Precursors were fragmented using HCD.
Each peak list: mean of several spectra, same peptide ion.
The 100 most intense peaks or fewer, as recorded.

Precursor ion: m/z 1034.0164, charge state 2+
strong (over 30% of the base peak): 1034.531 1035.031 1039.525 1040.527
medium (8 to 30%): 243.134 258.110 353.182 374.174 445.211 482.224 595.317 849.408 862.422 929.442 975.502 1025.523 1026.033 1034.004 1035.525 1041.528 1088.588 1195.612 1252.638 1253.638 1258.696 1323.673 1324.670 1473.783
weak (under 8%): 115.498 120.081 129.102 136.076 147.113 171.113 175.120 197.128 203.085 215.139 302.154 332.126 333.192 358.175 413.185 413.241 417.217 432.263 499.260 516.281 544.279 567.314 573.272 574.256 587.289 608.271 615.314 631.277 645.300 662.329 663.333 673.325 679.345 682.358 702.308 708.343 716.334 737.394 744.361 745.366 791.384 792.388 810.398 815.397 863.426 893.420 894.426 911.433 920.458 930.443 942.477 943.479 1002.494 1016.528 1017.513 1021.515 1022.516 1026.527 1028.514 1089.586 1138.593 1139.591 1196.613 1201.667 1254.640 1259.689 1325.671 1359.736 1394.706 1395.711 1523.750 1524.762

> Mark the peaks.
147.11 [y1] | 333.19 [y2] | 432.26 [y3] | 595.32 [y4] | 682.36 [y5] | 942.48 [y7] | 1039.53 [y8] | 1138.59 [y9] | 1195.61 [y10] | 1252.64 [y11] | 1323.67 [y12] | 1394.71 [y13] | 1523.75 [y14] | 243.13 [b2] | 374.17 [b3] | 445.21 [b4] | 544.28 [b5] | 673.33 [b6] | 744.36 [b7] | 815.40 [b8] | 929.44 [b10] | 1028.51 [b11] | 129.10 [y1-H2O] | 1021.52 [y8-H2O] | 911.43 [b10-H2O] | 215.14 [a2] | 417.22 [a4] | 516.28 [a5] | 1034.00 [prec++] | 171.11 [int. AV] | 197.13 [int. VP] | 203.09 [int. MA] | 302.15 [int. MAV] | 332.13 [int. EMA] | 358.18 [int. PPY] | 608.27 [int. PPYSY] | 136.08 [imm(Y)] | 745.37 [b7 M+1] | 930.44 [b10 M+1] | 943.48 [y7 M+1] | 1022.52 [y8-H2O M+1] | 1040.53 [y8 M+1] | 1041.53 [y8 M+2] | 1139.59 [y9 M+1] | 1196.61 [y10 M+1] | 1253.64 [y11 M+1] | 1254.64 [y11 M+2] | 1324.67 [y12 M+1] | 1325.67 [y12 M+2] | 1395.71 [y13 M+1] | 1524.76 [y14 M+1]

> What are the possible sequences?
1. LEMAVEAAGGVPPYSYVWK | 0.99

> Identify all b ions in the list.
b2, b3, b4, b5, b6, b7, b8, b10 and b11.

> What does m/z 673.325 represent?
m/z 673.325 = b6; the first 6 residues (LEMAVE), charge 1+.

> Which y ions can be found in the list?
y1, y2, y3, y4, y5, y7, y8, y9, y10, y11, y12, y13 and y14.